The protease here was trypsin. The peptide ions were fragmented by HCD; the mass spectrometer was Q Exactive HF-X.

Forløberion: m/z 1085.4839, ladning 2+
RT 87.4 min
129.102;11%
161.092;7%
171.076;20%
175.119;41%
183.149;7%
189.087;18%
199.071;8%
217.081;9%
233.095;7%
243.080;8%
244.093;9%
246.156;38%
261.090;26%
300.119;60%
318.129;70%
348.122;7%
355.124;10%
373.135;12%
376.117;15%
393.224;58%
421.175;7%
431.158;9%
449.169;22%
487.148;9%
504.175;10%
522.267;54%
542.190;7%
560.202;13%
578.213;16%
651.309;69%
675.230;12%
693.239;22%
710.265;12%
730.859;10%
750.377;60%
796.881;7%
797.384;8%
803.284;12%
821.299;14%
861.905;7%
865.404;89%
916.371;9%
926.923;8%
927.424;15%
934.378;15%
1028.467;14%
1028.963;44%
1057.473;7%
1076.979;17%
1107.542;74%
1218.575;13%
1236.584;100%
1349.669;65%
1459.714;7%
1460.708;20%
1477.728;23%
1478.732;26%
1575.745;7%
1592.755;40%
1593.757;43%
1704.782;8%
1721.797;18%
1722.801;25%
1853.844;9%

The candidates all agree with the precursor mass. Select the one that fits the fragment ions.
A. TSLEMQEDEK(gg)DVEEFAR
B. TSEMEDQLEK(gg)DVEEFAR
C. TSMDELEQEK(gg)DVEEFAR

It is B, TSEMEDQLEK(gg)DVEEFAR.

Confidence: 99%
Peak annotations: [(1236.584, "y9"), (865.404, "y7"), (1107.542, "y8"), (318.129, "b3"), (651.309, "y5"), (1349.669, "y10"), (750.377, "y6"), (300.119, "b3-H2O"), (393.224, "y3"), (522.267, "y4"), (1593.757, "y12 isotope"), (175.119, "y1"), (1592.755, "y12"), (246.156, "y2"), (1478.732, "y11 isotope"), (261.090, "internal EM"), (1722.801, "y13 isotope"), (1477.728, "y11"), (449.169, "b4"), (693.239, "b6"), (1460.708, "y11-NH3"), (171.076, "b2-H2O"), (189.087, "b2"), (1721.797, "y13"), (1076.979, "p-NH3 2+"), (578.213, "b5"), (934.378, "b8"), (927.424, "y14 2+ isotope"), (376.117, "internal MED"), (821.299, "b7"), (560.202, "b5-H2O"), (1218.575, "y9-H2O"), (803.284, "b7-H2O"), (373.135, "internal EDQ"), (675.230, "b6-H2O"), (504.175, "internal MEDQ"), (730.859, "y11-NH3 2+"), (355.124, "internal EDQ-H2O"), (916.371, "b8-H2O"), (431.158, "b4-H2O"), (217.081, "internal SE"), (244.093, "internal DQ"), (797.384, "y12 2+ isotope"), (243.080, "internal EM-H2O"), (199.071, "internal SE-H2O"), (1704.782, "y13-NH3"), (926.923, "y14 2+"), (233.095, "internal EM-CO"), (421.175, "a4"), (348.122, "internal SEM"), (161.092, "a2"), (796.881, "y12 2+"), (1459.714, "y11-H2O")]